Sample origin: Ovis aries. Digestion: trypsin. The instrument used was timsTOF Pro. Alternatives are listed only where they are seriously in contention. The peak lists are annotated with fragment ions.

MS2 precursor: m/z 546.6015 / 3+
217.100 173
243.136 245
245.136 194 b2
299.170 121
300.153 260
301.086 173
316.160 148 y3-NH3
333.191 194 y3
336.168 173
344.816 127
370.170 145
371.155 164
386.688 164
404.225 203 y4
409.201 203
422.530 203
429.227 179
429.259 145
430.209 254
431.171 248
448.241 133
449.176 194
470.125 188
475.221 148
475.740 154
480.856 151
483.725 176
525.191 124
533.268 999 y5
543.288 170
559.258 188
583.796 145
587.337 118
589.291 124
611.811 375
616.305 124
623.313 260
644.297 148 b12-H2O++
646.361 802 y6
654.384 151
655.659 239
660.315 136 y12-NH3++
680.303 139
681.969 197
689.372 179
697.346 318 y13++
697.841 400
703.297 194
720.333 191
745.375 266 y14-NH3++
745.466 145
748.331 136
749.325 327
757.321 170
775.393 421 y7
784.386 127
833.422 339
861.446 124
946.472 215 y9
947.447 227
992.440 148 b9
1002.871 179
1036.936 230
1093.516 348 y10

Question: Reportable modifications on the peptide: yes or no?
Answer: No modification to report.

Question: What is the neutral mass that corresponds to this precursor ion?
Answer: Taking the proton mass 1.00728 off the m/z and then multiplying by 3 gives 1636.783 Da.

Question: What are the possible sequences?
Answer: MLGDKFNGELEASAR - 0.99

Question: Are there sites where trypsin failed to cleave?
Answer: Missed sites: 1, after K5.

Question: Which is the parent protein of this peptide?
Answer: Bcl-2-like protein 15 (JEQ12_000694, A0A6P3DYR4), residues 59 to 73.

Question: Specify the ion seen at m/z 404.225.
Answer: It is y4 at m/z 404.225: the last 4 residues (ASAR), charge 1+.